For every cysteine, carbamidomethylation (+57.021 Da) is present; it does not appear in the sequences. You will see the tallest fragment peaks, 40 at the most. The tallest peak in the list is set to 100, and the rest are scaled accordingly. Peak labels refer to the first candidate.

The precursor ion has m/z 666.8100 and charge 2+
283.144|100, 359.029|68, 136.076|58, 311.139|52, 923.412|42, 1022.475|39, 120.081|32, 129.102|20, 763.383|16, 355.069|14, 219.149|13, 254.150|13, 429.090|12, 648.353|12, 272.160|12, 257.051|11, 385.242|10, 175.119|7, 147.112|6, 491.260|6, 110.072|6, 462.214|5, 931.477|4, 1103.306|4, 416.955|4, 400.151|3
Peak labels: y1 +K 147.112; y6 648.353; y7 +D 763.383; y8 +C 923.412; y8^2+ 462.214; y9 +V 1022.475; b2 +YF 311.139; y1-H2O 129.102; y5-H2O^2+ 272.160; a2 283.144; F immonium 120.081; Y immonium 136.076
Top hit: YFVCDSSDLVK
Match probability: 99%
PTMs: only the fixed ones; Formula: C59H89N13O20S; Monoisotopic mass: 1331.6068 Da; Bonds covered: 5 of 10; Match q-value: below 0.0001; Protein match: Prostaglandin reductase 2 (CELE_M106.3, Q0G840); Location: 133-143; Taxon: Caenorhabditis elegans; Observed mass: 1331.605 Da; Residues the ladder does not order: Y1-F2, S6-V10

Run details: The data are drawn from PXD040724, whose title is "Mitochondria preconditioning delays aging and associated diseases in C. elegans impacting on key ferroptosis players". The analysed material came from Caenorhabditis elegans. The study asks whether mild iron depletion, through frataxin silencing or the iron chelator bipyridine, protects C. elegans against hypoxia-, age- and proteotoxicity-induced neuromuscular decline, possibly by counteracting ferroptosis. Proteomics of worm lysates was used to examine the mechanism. The sample: material: whole worms; extract: tryptic digest of worm lysate. Digest: trypsin. The data come from Q Exactive.